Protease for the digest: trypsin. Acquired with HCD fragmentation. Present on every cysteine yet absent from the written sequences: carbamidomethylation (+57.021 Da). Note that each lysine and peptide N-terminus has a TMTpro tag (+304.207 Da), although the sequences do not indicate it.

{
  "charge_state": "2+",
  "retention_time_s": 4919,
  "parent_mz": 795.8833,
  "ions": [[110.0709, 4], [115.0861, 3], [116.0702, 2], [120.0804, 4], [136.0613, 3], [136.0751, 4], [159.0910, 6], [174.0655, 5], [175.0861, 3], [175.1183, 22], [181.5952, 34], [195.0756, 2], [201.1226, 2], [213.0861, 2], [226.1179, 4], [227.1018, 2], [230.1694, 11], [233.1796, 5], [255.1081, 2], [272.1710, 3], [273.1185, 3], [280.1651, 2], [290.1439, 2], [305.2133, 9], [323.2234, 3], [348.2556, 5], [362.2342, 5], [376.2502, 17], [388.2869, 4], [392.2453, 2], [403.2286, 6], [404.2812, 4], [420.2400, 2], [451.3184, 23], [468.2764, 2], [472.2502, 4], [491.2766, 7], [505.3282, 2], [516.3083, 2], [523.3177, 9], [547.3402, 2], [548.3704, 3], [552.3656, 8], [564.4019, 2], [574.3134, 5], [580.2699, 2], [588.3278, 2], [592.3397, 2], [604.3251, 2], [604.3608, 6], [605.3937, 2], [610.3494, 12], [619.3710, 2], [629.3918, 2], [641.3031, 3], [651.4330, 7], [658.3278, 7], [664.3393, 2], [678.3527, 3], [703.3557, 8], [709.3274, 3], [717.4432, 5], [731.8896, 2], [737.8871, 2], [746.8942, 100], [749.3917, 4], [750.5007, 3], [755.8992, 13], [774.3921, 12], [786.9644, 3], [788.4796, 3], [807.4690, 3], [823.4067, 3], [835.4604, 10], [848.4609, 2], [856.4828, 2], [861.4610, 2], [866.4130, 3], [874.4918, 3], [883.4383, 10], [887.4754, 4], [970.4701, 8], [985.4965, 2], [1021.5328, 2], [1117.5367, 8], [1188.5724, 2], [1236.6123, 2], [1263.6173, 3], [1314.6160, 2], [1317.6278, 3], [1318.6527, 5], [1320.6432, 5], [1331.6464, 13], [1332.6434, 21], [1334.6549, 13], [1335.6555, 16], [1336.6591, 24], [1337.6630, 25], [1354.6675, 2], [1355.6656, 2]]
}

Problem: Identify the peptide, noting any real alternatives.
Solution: AFSPQWS(ph)LDR - confident, 99%

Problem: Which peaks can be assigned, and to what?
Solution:
ion	m/z
y1	175.1183
y2	290.1439
y3	403.2286
b1	376.2502
b2	523.3177
b3	610.3494
b5	835.4604
b6	1021.5328
y2-17	273.1185
y4-98	472.2502
y5-98	658.3278
y7-98	883.4383
y8-98	970.4701
y9-98	1117.5367
b3-18	592.3397
a1	348.2556
a5	807.4690
precursor-98^2+	746.8942
immonium F	120.0804
immonium W	159.0910
tag ion	305.2133

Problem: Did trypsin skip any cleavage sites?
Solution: Missed cleavages: none.

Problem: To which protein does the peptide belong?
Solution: Adenylate cyclase type 4 (Adcy4, Q91WF3), residues 511 to 520.

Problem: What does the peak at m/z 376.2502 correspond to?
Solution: m/z 376.2502 represents b1, namely the first residue (A), charge 1+.